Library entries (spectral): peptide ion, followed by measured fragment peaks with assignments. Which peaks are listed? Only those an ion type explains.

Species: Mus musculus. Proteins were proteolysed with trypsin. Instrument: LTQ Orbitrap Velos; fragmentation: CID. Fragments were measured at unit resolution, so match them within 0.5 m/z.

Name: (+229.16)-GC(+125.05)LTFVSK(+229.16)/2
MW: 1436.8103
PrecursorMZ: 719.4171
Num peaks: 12
376.23 35 y1
463.28 71 y2
562.34 58 y3
628.39 61 b3
709.44 59 y4
710.56 94 p-H2O^2
729.35 36 b4
810.52 69 y5
876.48 100 b5
923.51 41 y6
975.47 95 b6
1062.55 35 b7
Assignment confidence: 99%

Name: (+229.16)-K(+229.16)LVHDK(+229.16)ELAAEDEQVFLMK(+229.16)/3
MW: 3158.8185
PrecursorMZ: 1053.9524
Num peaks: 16
507.35 16 y2
765.73 19 b14^3
767.38 22 y4
769.64 25 b7^2
799.52 25 b3
826.16 20 b8^2
861.75 35 b9^2
866.34 20 y5
961.74 26 b11^2
1019.20 100 b12^2
1083.69 20 b13^2
1123.60 24 y7
1124.59 21 y7 13C
1197.47 54 b15^2
1327.70 21 b17^2
1393.06 20 b18^2
Assignment confidence: 99%

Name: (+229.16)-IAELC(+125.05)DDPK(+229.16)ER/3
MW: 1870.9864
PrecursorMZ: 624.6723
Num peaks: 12
343.33 2 b1
379.88 100 y4^2
437.34 20 y5^2
543.27 5 b3
656.48 3 b4
665.36 7 y8^2
765.23 5 y10^2
849.31 10 b10^2
999.46 18 b6
1000.42 4 b6 13C
1114.48 38 b7
1115.46 7 b7 13C
Assignment confidence: 99%

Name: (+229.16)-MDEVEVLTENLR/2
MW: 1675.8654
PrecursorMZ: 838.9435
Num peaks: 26
361.29 16 b1
402.21 23 y3
476.30 85 b2
605.30 45 b3
632.39 18 y5
676.43 17 a4
704.39 42 b4
745.44 22 y6
805.47 19 a5
830.10 40 p-H2O^2
833.32 22 b5
844.45 18 y7
932.45 59 b6
973.41 27 y8
974.54 17 y8 13C
1045.49 43 b7
1072.54 50 y9
1073.63 14 y9 13C
1146.51 15 b8
1201.57 100 y10
1202.59 21 y10 13C
1257.63 14 b9-H2O
1275.53 15 b9
1316.73 39 y11
1389.56 19 b10
1502.65 23 b11
Assignment confidence: 99%